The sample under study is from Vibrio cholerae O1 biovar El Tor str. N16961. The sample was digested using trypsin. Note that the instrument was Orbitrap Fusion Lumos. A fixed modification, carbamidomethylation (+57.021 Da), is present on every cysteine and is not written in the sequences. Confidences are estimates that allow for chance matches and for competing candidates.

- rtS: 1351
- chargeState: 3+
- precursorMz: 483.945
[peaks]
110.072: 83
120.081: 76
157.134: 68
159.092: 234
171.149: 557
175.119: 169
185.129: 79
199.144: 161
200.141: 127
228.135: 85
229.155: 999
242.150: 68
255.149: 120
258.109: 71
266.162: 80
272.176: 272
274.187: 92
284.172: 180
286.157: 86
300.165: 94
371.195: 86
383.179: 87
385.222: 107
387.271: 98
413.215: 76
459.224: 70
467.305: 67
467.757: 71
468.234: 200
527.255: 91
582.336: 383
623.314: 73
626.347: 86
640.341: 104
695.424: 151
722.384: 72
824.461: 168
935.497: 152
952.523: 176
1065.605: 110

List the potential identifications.
VVWLQELGAAVHK
Estimated confidence: 99%

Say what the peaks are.
- 110.072: H immonium
- 159.092: W immonium
- 171.149: a2
- 199.144: b2
- 242.150: LQ internal
- 258.109: QE internal
- 266.162: y2-18
- 284.172: y2
- 286.157: VW internal
- 371.195: LQE internal
- 385.222: b3
- 467.757: y9-18^2
- 582.336: y6
- 626.347: y11^2
- 695.424: y7
- 824.461: y8
- 935.497: y9-17
- 952.523: y9
- 1065.605: y10

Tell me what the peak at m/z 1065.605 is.
Ion: y10. m/z: 1065.605. Corresponds to the last 10 residues (LQELGAAVHK), charge 1+.

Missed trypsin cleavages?
Zero missed sites.